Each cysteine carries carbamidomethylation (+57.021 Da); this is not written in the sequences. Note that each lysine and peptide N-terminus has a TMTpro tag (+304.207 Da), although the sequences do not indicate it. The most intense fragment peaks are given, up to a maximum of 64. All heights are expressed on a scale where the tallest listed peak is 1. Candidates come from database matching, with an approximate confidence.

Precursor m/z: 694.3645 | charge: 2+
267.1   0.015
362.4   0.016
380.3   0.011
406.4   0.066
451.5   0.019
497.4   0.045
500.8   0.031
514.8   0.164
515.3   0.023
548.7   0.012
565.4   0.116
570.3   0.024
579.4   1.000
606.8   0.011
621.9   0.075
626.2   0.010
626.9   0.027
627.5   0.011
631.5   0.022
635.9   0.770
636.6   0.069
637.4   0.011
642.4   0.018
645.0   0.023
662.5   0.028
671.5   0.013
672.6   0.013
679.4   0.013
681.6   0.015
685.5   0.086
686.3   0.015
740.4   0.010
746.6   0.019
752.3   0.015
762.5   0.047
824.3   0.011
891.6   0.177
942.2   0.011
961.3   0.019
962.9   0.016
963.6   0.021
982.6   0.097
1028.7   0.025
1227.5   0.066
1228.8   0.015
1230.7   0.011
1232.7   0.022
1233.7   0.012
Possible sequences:
1. TPGAMEHELV 99%
Modifications: only the fixed ones; Chemical formula: C54[13C]7H99N13[15N]2O19S; Observed mass: 1386.714 Da; Peptide ends: one end was not made by the enzyme
Peak assignments: b8(2+) (579.4), b9(2+) (635.9), b6 (891.6), b7(2+) (514.8), y9 (982.6), precursor-18(2+) (685.5), b1 (406.4), b5 (762.5), y4 (497.4), b7 (1028.7), b4 (631.5)

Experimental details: The sample was obtained from Mus musculus. Experimental condition: material: retina; mixed conditions: nine mouse strains at 4, 12 and 18 months, both sexes, plus pooled carrier channel. Protein digestion was performed with trypsin. Data were collected with CID fragmentation on Orbitrap Eclipse. Fragment m/z values are accurate only to about 0.5.